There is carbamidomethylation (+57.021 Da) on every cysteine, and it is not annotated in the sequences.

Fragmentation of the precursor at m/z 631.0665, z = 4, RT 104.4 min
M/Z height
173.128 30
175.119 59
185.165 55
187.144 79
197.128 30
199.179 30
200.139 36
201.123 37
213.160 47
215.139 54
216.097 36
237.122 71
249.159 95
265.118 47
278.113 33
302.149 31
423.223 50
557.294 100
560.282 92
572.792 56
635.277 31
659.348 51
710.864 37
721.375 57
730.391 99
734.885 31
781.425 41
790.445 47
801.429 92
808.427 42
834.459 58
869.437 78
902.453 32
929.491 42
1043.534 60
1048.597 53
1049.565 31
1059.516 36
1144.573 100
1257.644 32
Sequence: AKELDPTNMTYITNQAAVHFEK - secure, 99%
Modifications: none | Molecular formula: C111H173N29O36S | Calculated mass: 2520.2319 Da | Precursor mass error: +2.0 ppm | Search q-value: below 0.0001 | Protein: Stress-induced-phosphoprotein 1 (Stip1, Q60864) | Order taken from the database: A1-K2, E3-D5, P6-N8, M9-T10, F20-K22
Assigned peaks:
m/z 187.144: internal-IT-CO
m/z 197.128: internal-IT-H2O
m/z 200.139: b2
m/z 215.139: internal-IT
m/z 216.097: internal-TN
m/z 237.122: internal-TY-CO
m/z 265.118: internal-TY
m/z 423.223: y3
m/z 557.294: b5
m/z 560.282: y4
m/z 572.792: y10++
m/z 659.348: y5
m/z 710.864: y12++
m/z 730.391: y6
m/z 801.429: y7
m/z 869.437: b8
m/z 929.491: y8
m/z 1043.534: y9
m/z 1144.573: y10
m/z 1257.644: y11

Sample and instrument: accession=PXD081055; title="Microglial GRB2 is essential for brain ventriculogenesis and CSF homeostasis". The sample was prepared from Mus musculus. Conditions of this sample: material: whole brain; genotype: microglia-specific Grb2 knockout (Cx3cr1-Cre Grb2 fl/fl); health: hydrocephalus. Peptides were produced with trypsin as the protease. Note that the data were acquired on Q Exactive Plus with HCD fragmentation.